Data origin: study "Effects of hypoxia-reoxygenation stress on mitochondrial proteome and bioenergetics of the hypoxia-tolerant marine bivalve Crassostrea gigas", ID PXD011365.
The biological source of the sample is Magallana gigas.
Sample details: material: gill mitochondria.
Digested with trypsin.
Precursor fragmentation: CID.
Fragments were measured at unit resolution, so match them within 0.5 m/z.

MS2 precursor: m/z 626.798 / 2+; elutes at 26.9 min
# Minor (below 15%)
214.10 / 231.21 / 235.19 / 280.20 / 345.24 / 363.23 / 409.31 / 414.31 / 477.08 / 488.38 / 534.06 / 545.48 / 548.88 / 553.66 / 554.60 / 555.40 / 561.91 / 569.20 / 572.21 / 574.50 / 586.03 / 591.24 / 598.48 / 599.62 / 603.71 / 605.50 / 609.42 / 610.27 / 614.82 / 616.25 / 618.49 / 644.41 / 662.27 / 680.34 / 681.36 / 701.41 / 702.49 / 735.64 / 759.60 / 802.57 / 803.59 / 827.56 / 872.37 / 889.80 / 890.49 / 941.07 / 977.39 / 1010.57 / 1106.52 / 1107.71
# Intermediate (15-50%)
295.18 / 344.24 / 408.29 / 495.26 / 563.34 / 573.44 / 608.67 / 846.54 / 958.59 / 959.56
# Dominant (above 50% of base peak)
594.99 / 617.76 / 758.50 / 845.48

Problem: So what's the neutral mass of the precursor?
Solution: (m/z − 1.00728) × 2 = 1251.581 Da.

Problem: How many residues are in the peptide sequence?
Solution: 12 residues long.

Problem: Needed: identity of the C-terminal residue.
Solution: Lysine, symbol K.

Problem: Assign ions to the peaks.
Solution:
363.23,y3 +SEK
573.44,y5 +PL
644.41,y6 +A
701.41,y7 +G
758.50,y8 +G
845.48,y9 +S
958.59,y10 +L
295.18,b2 +M[+15.9949]M[+15.9949]
408.29,b3 +L
495.26,b4 +S
609.42,b6 +GG
680.34,b7 +A
890.49,b9 +PL
977.39,b10 +S
1106.52,b11 +E
827.56,y9-H2O
591.24,b6-H2O
662.27,b7-H2O
872.37,b9-H2O
617.76,prec-H2O²⁺
409.31,b3+i
574.50,y5+i
681.36,b7+i
702.49,y7+i
759.60,y8+i
846.54,y9+i
959.56,y10+i
1107.71,b11+i

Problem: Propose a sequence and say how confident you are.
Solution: M[+15.9949]M[+15.9949]LSGGAPLSEK, very high